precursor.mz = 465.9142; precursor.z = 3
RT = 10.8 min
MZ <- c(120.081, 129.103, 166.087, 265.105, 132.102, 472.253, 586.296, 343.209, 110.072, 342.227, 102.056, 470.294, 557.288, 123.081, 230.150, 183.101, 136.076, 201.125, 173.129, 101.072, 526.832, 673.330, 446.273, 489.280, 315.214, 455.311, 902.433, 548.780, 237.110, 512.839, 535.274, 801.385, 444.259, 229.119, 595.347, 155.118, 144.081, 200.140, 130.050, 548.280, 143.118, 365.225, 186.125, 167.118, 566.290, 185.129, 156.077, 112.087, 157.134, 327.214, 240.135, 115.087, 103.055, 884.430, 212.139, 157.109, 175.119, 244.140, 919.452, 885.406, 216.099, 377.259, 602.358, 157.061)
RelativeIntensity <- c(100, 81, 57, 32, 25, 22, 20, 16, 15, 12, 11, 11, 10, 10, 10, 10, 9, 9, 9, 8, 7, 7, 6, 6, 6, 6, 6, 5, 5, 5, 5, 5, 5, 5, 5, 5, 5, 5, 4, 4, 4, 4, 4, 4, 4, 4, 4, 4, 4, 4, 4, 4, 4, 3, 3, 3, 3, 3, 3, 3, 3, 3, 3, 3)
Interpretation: RSVENSQTKTVF
Match confidence: firm
Close rivals: none
Modifications: none
Mass error: +3.8 ppm
Share of listed intensity explained: 44%
Bonds covered: 9 of 11
Species: Nitrospira moscoviensis
Neutral mass: 1394.721 Da
Cleavage: one end was not made by the enzyme
Residues the ladder does not order: R1-S2, K9-T10
Peak labels: 166.087 [y1 +F]; 595.347 [y5]; 244.140 [b2 +RS]; 343.209 [b3 +V]; 472.253 [b4 +E]; 586.296 [b5 +N]; 673.330 [b6 +S]; 801.385 [b7 +Q]; 902.433 [b8 +T]; 566.290 [b10²⁺ +KT]; 884.430 [b8-H2O]; 885.406 [b8-NH3]; 557.288 [b10-H2O²⁺]; 315.214 [a3]; 444.259 [a4]; 101.072 [imm. Q]; 102.056 [imm. E]; 112.087 [imm. R-NH3]; 120.081 [imm. F]

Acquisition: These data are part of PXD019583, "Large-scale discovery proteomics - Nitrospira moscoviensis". Sampled organism(s): Nitrospira moscoviensis. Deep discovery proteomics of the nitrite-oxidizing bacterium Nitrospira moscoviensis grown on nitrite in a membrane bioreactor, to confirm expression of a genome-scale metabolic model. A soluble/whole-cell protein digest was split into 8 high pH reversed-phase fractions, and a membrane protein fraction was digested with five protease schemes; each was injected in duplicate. The sample: strain: M-1; genome: NZ_CP011801.1; material: cells; medium: NOB mineral salts medium with nitrite; setting: membrane bioreactor, steady state; extract: membrane protein fraction (DDM solubilised). Peptides were generated by digestion with chymotrypsin. Spectra from Q Exactive.